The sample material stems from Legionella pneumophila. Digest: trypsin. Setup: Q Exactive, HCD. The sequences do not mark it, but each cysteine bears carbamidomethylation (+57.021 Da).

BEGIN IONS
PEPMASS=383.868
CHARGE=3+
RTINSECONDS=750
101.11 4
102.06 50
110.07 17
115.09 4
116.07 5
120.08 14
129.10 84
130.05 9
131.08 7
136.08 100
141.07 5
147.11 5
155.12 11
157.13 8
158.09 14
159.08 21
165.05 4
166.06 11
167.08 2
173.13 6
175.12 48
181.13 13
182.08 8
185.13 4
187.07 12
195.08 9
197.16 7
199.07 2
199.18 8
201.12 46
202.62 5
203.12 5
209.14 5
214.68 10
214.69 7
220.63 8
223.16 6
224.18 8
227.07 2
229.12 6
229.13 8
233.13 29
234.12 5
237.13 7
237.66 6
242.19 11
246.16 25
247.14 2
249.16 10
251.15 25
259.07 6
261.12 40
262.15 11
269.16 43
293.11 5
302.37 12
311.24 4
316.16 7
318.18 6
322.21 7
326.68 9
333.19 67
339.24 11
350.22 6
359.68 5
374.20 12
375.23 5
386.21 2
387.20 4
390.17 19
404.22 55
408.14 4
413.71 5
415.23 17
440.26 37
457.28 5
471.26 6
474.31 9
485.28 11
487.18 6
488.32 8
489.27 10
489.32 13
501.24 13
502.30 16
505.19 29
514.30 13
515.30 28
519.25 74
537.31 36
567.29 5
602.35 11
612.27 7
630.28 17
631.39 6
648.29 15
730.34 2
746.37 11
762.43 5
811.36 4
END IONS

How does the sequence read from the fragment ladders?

Neutral mass 1148.582 Da (precursor m/z 383.868, 3+).

y ions: C-terminus first, starting mass water plus a proton (19.018):
y1 175.12: +156.10 = R
y2 246.16: +71.04 = A
y3 333.19: +87.03 = S
y4 404.22: +71.03 = A
y5 519.25: +115.03 = D
y6 648.29: +129.04 = E
y7 811.36: +163.07 = Y
Delta mass, final y ion to intact peptide (MH+): 338.23 = unidentified residues

The b series is read from the N-terminus and starts from a proton (1.007):
b2 242.19: +241.18 = maybe K + L/I; order not shown
b3 339.24: +97.05 = P
b4 502.30: +163.06 = Y
b6 746.37: +244.07 = maybe D + E, or M(+15.99) + P; order not shown

Result: [241.18]PYEDASAR, incomplete where a mass is shown.

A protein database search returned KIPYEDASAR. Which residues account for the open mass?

241.18 Da is KI, whose residues add up to 241.179.
The whole peptide comes to 1148.583 Da, against 1148.582 measured.

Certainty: 99%
Identified fragments: 175.12: y1, 246.16: y2, 333.19: y3, 404.22: y4, 202.62: y4++, 519.25: y5, 648.29: y6, 811.36: y7, 242.19: b2, 339.24: b3, 502.30: b4, 746.37: b6, 158.09: y1-NH3, 229.13: y2-NH3, 316.16: y3-NH3, 386.21: y4-H2O, 387.20: y4-NH3, 501.24: y5-H2O, 630.28: y6-H2O, 224.18: b2-H2O, 322.21: b3-NH3, 485.28: b4-NH3, 101.11: a1, 311.24: a3, 474.31: a4, 390.17: int PYE, 408.14: int YED, 505.19: int PYED, 102.06: immonium E, 136.08: immonium Y